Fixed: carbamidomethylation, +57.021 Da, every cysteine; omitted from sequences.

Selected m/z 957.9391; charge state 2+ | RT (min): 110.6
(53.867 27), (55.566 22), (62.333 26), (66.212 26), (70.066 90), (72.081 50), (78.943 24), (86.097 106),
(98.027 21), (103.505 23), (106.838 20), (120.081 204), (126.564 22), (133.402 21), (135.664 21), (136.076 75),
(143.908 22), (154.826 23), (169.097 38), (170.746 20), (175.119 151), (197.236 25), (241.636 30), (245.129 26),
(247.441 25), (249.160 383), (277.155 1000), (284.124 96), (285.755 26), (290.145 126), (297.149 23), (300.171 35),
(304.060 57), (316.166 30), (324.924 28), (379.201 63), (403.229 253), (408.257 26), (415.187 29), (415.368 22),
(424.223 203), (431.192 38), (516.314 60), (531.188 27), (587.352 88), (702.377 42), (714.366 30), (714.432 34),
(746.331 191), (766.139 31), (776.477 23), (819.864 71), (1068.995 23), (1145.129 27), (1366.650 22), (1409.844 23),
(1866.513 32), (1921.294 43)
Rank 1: LYFPADCSQMDAIIDR
Assignment confidence: confident
Mods: only the fixed ones
Chemical formula: C83H127N21O27S2
Precursor mass error: -0.8 ppm
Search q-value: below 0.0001
Protein: Transketolase (CNAG_00866, J9VRL7)
Protein positions: 466-481
Taxon: Cryptococcus neoformans
Peaks accounted for: 70.07 -> immonium P, 86.10 -> immonium L/I, 120.08 -> immonium F, 136.08 -> immonium Y, 169.10 -> PA internal, 175.12 -> y1, 245.13 -> FP internal, 249.16 -> a2, 277.16 -> b2, 284.12 -> PAD internal, 290.15 -> y2, 316.17 -> FPA internal, 403.23 -> y3, 424.22 -> b3, 431.19 -> FPAD internal, 516.31 -> y4, 531.19 -> PADCS internal, 587.35 -> y5, 702.38 -> y6, 746.33 -> y13(2+), 819.86 -> y14(2+)

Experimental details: Species: Cryptococcus neoformans VNI. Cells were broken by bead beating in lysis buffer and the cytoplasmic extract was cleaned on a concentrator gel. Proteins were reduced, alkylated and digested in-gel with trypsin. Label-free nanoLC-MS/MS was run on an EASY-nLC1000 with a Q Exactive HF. Sample details: strain: clinical isolate 2807 (VNI); material: cytoplasmic protein extract of yeast cells; medium: minimal medium. The digesting enzyme was trypsin. Mass spectrometer used: Q Exactive HF.